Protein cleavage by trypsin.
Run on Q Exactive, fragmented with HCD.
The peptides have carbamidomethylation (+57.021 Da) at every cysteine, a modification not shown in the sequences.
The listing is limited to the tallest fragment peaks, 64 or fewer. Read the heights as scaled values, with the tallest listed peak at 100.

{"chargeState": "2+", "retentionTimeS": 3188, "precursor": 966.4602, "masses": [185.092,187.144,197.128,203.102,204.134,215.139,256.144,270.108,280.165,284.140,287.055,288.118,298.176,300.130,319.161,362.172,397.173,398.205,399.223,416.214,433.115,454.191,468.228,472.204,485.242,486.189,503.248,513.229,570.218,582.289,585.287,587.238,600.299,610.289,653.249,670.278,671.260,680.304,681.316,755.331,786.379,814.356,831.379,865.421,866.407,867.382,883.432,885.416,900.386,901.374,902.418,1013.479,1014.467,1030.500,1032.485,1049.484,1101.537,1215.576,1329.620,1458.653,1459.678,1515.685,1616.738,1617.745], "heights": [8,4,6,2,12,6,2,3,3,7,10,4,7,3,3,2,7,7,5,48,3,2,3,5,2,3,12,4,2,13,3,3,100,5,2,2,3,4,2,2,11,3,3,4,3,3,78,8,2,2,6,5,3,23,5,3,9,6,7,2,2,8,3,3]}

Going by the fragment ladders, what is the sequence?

Precursor m/z 966.4602, charge 2+, neutral mass 1930.906 Da.

The y ladder begins at 19.018 (water plus a proton) and is read from the C-terminus:
y2 204.134: +185.116 = perhaps G + K (order unknown)
y3 319.161: +115.027 = D
y4 416.214: +97.053 = P
y5 503.248: +87.034 = S
y6 600.299: +97.051 = P
y7 786.379: +186.080 = W
y8 883.432: +97.053 = P
y9 1030.500: +147.068 = F
y10 1101.537: +71.037 = A
y11 1215.576: +114.039 = N
y12 1329.620: +114.044 = N
y13 1458.653: +129.033 = E
y14 1515.685: +57.032 = G
y15 1616.738: +101.053 = T
Whole peptide (MH+) minus the last y ion: 315.18 = an open gap

b series, N-terminal end first, starting from the mass of a proton (1.007):
b2 215.139: +214.132 = perhaps L/I + T (order unknown)
b? 831.379: +616.240 = an open gap
b? 902.418: +71.039 = A
b? 1049.484: +147.066 = F

Given the precursor mass, the b ion at 215.139 and the y ion at 1616.738 break bonds that are 101.04 apart: T

Sequence with mass gaps: <214.132>TTGENNAFPWPSPD<185.116>.

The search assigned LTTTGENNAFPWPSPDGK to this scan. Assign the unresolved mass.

214.132 = LT (calculated 214.132)
185.116 = GK (calculated 185.116)
Total: 1930.906 Da calculated, 1930.906 Da from the precursor.

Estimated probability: 0.99
Peaks accounted for: internal-PS (185.092), a2 (187.144), b2-H2O (197.128), internal-TT (203.102), y2 (204.134), b2 (215.139), internal-PW-CO (256.144), internal-PDG (270.108), internal-PW (284.140), internal-TGE (288.118), b3-H2O (298.176), internal-NNA (300.130), y3 (319.161), internal-PSPD (397.173), y4-H2O (398.205), b4-H2O (399.223), y4 (416.214), internal-PSPDG (454.191), internal-PWPS (468.228), y5 (503.248), y6-H2O (582.289), b6-H2O (585.287), y6 (600.299), internal-PWPSPD (680.304), y7 (786.379), b8-NH3 (814.356), b8 (831.379), y8-H2O (865.421), y8-NH3 (866.407), y8 (883.432), b9 (902.418), y9-NH3 (1013.479), y9 (1030.500), b10 (1049.484), y10 (1101.537), y11 (1215.576), y12 (1329.620), y13 (1458.653), y14 (1515.685), y15 (1616.738), y15 13C (1617.745)